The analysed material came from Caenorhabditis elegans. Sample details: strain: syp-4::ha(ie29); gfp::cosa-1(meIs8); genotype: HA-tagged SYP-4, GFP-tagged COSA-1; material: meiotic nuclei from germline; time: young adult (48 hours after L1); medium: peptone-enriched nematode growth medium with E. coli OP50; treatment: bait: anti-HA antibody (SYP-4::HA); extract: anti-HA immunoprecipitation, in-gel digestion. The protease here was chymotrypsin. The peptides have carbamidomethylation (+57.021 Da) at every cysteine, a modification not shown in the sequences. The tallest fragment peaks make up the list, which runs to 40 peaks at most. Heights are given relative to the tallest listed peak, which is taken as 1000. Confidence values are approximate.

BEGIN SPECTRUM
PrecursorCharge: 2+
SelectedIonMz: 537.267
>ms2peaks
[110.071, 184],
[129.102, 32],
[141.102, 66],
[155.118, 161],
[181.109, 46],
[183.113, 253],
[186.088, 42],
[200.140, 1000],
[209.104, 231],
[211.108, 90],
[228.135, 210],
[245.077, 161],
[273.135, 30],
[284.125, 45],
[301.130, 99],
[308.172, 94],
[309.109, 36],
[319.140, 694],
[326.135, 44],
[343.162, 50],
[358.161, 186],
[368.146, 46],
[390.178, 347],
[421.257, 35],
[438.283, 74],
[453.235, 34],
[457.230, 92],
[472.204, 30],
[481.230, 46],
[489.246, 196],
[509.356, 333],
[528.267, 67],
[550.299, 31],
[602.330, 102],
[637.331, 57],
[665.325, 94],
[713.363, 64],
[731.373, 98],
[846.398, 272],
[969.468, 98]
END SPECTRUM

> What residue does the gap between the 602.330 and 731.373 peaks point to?
The gap equals 129.043 and corresponds to glutamate (E), which has a residue mass of 129.043.

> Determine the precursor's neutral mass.
With 1.00728 as the proton mass, (m/z − 1.00728) × 2 = 1072.519 Da.

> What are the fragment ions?
319.140 [y2 +HY], 390.178 [y3 +A], 489.246 [y4 +V], 602.330 [y5 +I], 731.373 [y6 +E], 846.398 [y7 +D], 228.135 [b2 +NL], 343.162 [b3 +D], 472.204 [b4 +E], 301.130 [y2-H2O], 713.363 [y6-H2O], 211.108 [b2-NH3], 326.135 [b3-NH3], 200.140 [a2], 528.267 [precursor-H2O++], 181.109 [int. AH-CO], 209.104 [int. AH], 245.077 [int. DE], 308.172 [int. VAH], 358.161 [int. LDE], 421.257 [int. IVAH], 457.230 [int. DEIV], 110.071 [immonium H]

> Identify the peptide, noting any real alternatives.
- NLDEIVAHY (confidence 99%)

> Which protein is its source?
Reticulocalbin-3 (calu-1, G5EBH7), residues 283 to 291.

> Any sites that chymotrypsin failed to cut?
After L2; 1 in total.

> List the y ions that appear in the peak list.
y2, y3, y4, y5, y6 and y7.